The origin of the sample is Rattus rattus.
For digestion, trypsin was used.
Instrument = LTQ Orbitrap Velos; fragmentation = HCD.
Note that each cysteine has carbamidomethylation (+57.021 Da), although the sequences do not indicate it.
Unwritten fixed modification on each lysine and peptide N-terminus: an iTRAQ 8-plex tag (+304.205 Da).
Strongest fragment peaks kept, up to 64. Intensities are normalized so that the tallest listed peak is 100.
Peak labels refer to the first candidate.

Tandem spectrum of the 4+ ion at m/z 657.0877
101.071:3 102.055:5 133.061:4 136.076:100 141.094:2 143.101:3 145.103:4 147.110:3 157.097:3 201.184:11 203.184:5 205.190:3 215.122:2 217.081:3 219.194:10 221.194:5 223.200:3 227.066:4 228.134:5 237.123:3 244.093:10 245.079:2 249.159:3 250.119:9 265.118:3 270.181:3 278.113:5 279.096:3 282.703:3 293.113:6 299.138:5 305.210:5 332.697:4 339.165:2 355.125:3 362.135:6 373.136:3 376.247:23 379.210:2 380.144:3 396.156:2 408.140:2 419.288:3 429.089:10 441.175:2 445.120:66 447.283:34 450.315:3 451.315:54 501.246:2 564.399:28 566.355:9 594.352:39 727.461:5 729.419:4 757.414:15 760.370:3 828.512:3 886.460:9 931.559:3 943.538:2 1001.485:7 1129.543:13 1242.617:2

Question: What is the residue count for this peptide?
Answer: Its length is 16 residues.

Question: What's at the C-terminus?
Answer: Lysine [K].

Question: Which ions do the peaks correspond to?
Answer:
y(1) 451.315
y(2) 564.399
y(2)^2+ 282.703
y(3) 727.461
y(4) 828.512
y(5) 943.538
b(1) 376.247
b(2) 447.283
b(3) 594.352
b(4) 757.414
b(5) 886.460
b(6) 1001.485
b(7) 1129.543
b(8) 1242.617
a(2) 419.288
a(3) 566.355
a(4) 729.419
internal DT 217.081
internal ED-H2O 227.066
internal IN 228.134
internal TY-CO 237.123
internal DQ 244.093
internal ED 245.079
internal NY-CO 250.119
internal TY 265.118
internal NY 278.113
internal YD 279.096
internal YE 293.113
internal EDQ-H2O 355.125
internal YDT-H2O 362.135
internal EDQ 373.136
internal YDT 380.144
internal YED 408.140
internal NYY 441.175
immonium Q 101.071
immonium E 102.055
immonium Y 136.076
cleaved tag 305.210

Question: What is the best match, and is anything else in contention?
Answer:
- AAFYEDQINYYDTYIK (almost certain)

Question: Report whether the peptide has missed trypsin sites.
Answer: Count: 0.